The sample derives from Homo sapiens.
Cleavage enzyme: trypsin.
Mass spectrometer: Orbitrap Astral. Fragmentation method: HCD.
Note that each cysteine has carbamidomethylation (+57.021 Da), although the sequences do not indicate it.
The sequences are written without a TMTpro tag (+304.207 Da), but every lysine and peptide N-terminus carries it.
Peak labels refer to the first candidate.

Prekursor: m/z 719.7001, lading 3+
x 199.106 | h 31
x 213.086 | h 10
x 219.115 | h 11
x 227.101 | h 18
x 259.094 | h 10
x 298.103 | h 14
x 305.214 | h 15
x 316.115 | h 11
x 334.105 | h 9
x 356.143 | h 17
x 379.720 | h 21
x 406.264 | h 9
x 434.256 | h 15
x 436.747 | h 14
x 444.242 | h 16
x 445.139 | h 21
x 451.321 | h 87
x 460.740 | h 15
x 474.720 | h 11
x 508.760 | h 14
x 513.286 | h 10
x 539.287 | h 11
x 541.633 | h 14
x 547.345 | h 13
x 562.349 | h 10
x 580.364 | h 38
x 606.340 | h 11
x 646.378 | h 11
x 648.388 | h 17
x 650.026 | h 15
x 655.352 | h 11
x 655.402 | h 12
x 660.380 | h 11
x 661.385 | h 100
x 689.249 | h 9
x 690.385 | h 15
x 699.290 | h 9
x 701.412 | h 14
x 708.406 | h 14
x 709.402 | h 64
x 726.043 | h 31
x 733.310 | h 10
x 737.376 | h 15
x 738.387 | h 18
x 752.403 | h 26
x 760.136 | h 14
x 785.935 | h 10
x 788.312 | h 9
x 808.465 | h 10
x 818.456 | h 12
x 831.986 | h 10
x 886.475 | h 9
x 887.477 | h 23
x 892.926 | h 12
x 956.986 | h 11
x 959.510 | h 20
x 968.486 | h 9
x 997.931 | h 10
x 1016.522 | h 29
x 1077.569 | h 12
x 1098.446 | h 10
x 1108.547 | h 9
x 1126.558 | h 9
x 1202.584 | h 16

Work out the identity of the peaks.
661.385 [b3], 451.321 [y1], 709.402 [y3], 580.364 [y2], 1016.522 [b6], 887.477 [b5], 356.143 [int(PEE)], 1202.584 [b8], 434.256 [b1], 305.214 [intact tag], 298.103 [int(EEG-18)], 547.345 [b2], 1077.569 [y7-64], 316.115 [int(EEG)], 808.465 [y4], 562.349 [y2-18], 406.264 [a1], 689.249 [int(PEEGEM[+15.9949])], 334.105 [int(GEM[+15.9949])]

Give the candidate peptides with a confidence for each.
{"ELNPEEGEM[+15.9949]VEEK": "very strong, 99%"}

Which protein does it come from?
Microtubule-actin cross-linking factor 1, isoforms 6/7 (MACF1, O94854), residues 1976 to 1988.

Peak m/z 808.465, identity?
m/z 808.465 is labelled y4, which refers to the last 4 residues (VEEK), charge 1+.

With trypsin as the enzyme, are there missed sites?
No.

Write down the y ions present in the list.
y1, y2, y3 and y4.